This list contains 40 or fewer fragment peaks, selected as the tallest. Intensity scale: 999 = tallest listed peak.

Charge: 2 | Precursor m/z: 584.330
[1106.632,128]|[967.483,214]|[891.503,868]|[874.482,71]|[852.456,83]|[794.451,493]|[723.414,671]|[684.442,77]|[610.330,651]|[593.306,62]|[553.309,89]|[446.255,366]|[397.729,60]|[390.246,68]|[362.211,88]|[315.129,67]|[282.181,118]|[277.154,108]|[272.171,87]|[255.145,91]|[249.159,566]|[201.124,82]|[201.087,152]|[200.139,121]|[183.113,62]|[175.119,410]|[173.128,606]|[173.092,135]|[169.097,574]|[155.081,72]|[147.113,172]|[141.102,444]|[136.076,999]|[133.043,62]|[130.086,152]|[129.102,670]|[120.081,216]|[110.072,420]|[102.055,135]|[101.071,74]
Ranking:
- YLPALGYSKR - 0.99
Molecular formula: C55H86N14O14; Calculated mass: 1166.6448 Da; Explained intensity: 63%; Backbone bonds with an ion: 7 of 9; From protein: Tyrosine--tRNA ligase, cytoplasmic (YARS1, P54577); Protein positions: 198-207
Ion assignments: 175.119 = y1, 390.246 = y3, 553.309 = y4, 610.330 = y5, 723.414 = y6, 362.211 = y6^2, 794.451 = y7, 397.729 = y7^2, 891.503 = y8, 446.255 = y8^2, 277.154 = b2, 593.306 = y5-NH3, 874.482 = y8-NH3, 249.159 = a2, 141.102 = PA-CO internal, 169.097 = PA internal, 282.181 = LPA internal, 136.076 = Y immonium

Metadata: The biological material was derived from Homo sapiens. Recorded for this sample: material: primary fibroblasts; treatment: untreated control; extract: cytoplasmic fraction; method: LC-MS/MS data-dependent, Q Exactive, label-free. The proteins were cleaved with trypsin. Method used for fragmentation: HCD.